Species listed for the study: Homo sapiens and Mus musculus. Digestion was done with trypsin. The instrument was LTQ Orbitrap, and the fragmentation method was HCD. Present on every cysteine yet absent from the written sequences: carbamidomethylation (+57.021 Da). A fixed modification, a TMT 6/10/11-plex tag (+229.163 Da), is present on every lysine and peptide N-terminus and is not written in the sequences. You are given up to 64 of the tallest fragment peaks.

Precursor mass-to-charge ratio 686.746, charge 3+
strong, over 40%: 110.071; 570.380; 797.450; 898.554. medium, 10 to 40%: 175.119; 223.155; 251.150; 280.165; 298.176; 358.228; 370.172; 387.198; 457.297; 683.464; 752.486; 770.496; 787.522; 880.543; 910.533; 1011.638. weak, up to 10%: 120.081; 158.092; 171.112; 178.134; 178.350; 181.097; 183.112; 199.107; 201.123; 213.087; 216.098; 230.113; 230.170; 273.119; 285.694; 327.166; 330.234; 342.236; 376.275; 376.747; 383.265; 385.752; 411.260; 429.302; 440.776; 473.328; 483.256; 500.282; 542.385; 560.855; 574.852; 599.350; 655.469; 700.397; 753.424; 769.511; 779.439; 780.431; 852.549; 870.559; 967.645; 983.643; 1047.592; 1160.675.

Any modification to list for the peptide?
None.

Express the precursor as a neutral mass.
2057.216 Da, from (m/z − 1.00728) × 3.

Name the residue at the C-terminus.
Arginine (R)

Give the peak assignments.
175.119 is y1 +R, 387.198 is y3 +PD, 500.282 is y4 +L, 599.350 is y5 +V, 700.397 is y6 +T, 797.450 is y7 +P, 910.533 is y8 +L, 1047.592 is y9 +H, 1160.675 is y10 +L, 358.228 is b1 +Q, 457.297 is b2 +V, 570.380 is b3 +L, 683.464 is b4 +L, 770.496 is b5 +S, 898.554 is b6 +Q, 1011.638 is b7 +L, 574.852 is b8^2+ +H, 158.092 is y1-NH3, 273.119 is y2-NH3, 370.172 is y3-NH3, 483.256 is y4-NH3, 779.439 is y7-H2O, 780.431 is y7-NH3, 752.486 is b5-H2O, 880.543 is b6-H2O, 330.234 is a1, 429.302 is a2, 542.385 is a3, 655.469 is a4, 870.559 is a6, 983.643 is a7, 171.112 is internal PT-CO, 181.097 is internal PT-H2O, 183.112 is internal LS-H2O, 199.107 is internal PT, 201.123 is internal LS, 213.087 is internal PD, 216.098 is internal SQ, 223.155 is internal LH-CO, 251.150 is internal LH, 280.165 is internal PTV-H2O, 298.176 is internal PTV, 411.260 is internal LPTV, 110.071 is H immonium, 230.170 is tag ion

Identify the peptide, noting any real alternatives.
QVLLSQLHLPTVLPDR, probability 99%

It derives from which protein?
Phosphatidylinositol N-acetylglucosaminyltransferase subunit Q (PIGQ, Q9BRB3, Homo sapiens), residues 135 to 150.